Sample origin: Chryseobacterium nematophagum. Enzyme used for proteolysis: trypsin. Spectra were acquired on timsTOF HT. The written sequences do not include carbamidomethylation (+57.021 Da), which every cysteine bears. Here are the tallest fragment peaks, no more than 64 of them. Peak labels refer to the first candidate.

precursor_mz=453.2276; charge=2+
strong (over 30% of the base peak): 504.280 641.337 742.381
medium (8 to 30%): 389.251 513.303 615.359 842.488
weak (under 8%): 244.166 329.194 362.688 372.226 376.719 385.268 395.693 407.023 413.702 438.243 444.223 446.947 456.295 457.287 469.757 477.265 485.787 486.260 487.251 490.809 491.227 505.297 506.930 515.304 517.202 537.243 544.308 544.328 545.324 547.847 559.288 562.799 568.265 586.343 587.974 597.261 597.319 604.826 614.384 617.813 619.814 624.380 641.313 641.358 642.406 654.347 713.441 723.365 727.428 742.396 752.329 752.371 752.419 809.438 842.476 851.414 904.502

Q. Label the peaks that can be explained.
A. y3 +TIR (389.251); y4 +D (504.280); y5 +H (641.337); y6 +T (742.381); b4 (517.202); y3-NH3 (372.226); y4-H2O (486.260); y4-NH3 (487.251); y6-H2O^2 (362.688); prec-H2O^2 (444.223)

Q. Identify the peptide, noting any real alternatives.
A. YTHDTIR
Confidence: 95%
Also possible: -

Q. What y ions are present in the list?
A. y3, y4, y5 and y6.

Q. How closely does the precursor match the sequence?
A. Against the calculated m/z of 453.2274, the error is +0.4 ppm.

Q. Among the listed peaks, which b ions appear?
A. b4.

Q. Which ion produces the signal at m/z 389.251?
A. Peak m/z 389.251 -> y3: the last 3 residues (TIR), charge 1+.